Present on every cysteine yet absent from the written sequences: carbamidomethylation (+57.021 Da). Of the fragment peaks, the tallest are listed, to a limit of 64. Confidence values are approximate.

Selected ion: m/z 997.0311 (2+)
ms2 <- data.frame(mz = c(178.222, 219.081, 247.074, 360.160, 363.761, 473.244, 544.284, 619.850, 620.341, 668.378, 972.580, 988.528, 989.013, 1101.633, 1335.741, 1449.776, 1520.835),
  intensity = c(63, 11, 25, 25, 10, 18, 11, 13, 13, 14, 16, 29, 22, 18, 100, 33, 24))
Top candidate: DMLLANPHELSLLK[+114.0429]ER
Probability correct: 99%
Next best: none in contention
Mods: a diglycine remnant of ubiquitin on K14 | Calculated mass: 1992.0462 Da | Share of listed intensity explained: 76% | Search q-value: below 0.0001 | Organism: Homo sapiens | Precursor neutral mass: 1992.048 Da
Labelled peaks: y7 at 972.580, y8 at 1101.633, y9++ at 619.850, y10 at 1335.741, y10++ at 668.378, y11 at 1449.776, y12 at 1520.835, b2 at 247.074, b3 at 360.160, b4 at 473.244, b5 at 544.284, a2 at 219.081, p-NH3++ at 988.528

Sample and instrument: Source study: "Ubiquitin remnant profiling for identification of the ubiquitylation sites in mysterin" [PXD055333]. The sample under study is from Homo sapiens. Digested with trypsin. Mass spectrometer Orbitrap Fusion Lumos, fragmentation HCD.